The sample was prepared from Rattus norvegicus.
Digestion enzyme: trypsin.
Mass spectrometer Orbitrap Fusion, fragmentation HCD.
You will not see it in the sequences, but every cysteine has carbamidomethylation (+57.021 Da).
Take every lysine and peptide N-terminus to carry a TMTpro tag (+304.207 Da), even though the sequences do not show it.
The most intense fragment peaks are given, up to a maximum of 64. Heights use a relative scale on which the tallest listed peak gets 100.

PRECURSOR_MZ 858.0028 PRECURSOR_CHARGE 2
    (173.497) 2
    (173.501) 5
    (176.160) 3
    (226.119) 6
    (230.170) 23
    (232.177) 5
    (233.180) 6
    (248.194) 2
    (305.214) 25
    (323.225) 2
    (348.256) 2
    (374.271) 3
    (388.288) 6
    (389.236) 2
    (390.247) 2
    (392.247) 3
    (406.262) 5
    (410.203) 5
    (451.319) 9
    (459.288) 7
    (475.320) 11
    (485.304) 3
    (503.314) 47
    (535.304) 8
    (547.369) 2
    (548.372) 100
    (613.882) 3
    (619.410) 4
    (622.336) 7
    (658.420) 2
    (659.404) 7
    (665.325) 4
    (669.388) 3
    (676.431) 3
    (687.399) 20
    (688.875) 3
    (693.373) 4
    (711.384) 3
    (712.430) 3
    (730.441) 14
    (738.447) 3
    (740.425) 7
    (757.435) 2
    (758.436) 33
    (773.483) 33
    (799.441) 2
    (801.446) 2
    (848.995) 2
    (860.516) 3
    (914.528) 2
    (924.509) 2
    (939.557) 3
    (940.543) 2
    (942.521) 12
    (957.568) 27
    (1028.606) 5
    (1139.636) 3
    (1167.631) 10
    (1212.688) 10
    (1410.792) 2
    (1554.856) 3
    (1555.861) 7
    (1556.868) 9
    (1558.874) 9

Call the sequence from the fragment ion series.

The precursor at m/z 858.0028, charge 2+, has a neutral mass of 1713.991 Da.

y series read C-terminus first; origin at water plus a proton (19.018):
y1 451.319: +432.301 = K(+304.21)
y2 548.372: +97.053 = P
y3 676.431: +128.059 = Q
y4 773.483: +97.052 = P
y5 860.516: +87.033 = S
y6 957.568: +97.052 = P
y7 1028.606: +71.038 = A
y9 1212.688: +184.082 = maybe P + S; order not shown
From the last y ion to the intact peptide (MH+): 502.31 = maybe P + T, after taking off the terminal +304.21; order not shown

b ladder from the N-terminus, baseline proton = 1.007:
b2 503.314: +502.307 = maybe P + T, after taking off the terminal +304.21; order not shown
b4 687.399: +184.085 = maybe P + S; order not shown
b5 758.436: +71.037 = A
b7 942.521: +184.085 = maybe P + S; order not shown
b9 1167.631: +225.110 = maybe P + Q; order not shown
Step from the final b ion to the whole peptide (MH+ - H2O): 529.36 = maybe K(+304.21) + P; order not shown

Result: (502.307 Da)(184.085 Da)APSPQPK, incomplete where a mass is shown.

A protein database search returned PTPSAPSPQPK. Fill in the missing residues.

(+304.21)-PT weighs 502.308, for the gap of 502.307.
PS weighs 184.085, for the gap of 184.085.
The peptide's calculated mass is 1713.991 Da.

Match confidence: 99%
Fragment annotation:
y1: 451.319
y2: 548.372
y3: 676.431
y4: 773.483
y5: 860.516
y6: 957.568
y7: 1028.606
y9: 1212.688
b2: 503.314
b4: 687.399
b5: 758.436
b7: 942.521
b9: 1167.631
y3-H2O: 658.420
y3-NH3: 659.404
y6-H2O: 939.557
y6-NH3: 940.543
b2-H2O: 485.304
b4-H2O: 669.388
b5-H2O: 740.425
b7-H2O: 924.509
a1: 374.271
a2: 475.320
a5: 730.441
a7: 914.528
a9: 1139.636
precursor-H2O++: 848.995
int PQ: 226.119
int PSPQ: 410.203
tag ion: 305.214